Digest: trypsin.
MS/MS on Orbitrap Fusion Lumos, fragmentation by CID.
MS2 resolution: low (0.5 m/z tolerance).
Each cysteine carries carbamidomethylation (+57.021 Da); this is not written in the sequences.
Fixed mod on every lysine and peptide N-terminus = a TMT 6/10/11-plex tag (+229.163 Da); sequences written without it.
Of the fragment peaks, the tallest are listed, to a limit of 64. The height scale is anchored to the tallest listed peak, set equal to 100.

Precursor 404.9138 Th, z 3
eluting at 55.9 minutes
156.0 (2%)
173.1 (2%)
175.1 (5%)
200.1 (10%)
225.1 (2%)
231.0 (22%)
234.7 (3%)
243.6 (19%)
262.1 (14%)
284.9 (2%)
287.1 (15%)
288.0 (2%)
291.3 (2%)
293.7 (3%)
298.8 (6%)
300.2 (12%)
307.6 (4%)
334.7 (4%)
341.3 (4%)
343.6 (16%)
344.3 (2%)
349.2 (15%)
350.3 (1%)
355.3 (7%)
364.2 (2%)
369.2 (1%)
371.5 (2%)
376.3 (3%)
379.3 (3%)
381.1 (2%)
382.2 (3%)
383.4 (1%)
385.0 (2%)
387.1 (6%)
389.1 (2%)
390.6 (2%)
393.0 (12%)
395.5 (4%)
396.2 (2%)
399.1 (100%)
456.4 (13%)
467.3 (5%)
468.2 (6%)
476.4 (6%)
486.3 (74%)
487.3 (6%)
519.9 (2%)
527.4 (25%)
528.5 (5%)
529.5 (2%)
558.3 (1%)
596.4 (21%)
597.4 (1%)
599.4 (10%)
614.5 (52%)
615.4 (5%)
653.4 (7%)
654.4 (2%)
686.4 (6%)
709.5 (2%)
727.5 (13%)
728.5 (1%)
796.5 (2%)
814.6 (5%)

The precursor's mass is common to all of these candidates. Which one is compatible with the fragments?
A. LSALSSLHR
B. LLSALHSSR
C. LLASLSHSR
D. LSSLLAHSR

The answer is LLASLSHSR, option C.

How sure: confident
Annotation:
175.1 y1
200.1 y3(2+)
243.6 y4(2+)
262.1 y2
300.2 y5(2+)
343.6 y6(2+)
379.3 y7(2+)
382.2 y3-17
456.4 b2
476.4 b7(2+)
486.3 y4
487.3 y4+i
519.9 b8(2+)
527.4 b3
528.5 b3+i
596.4 b4-18
597.4 b4-18+i
599.4 y5
614.5 b4
615.4 b4+i
686.4 y6
709.5 b5-18
727.5 b5
728.5 b5+i
814.6 b6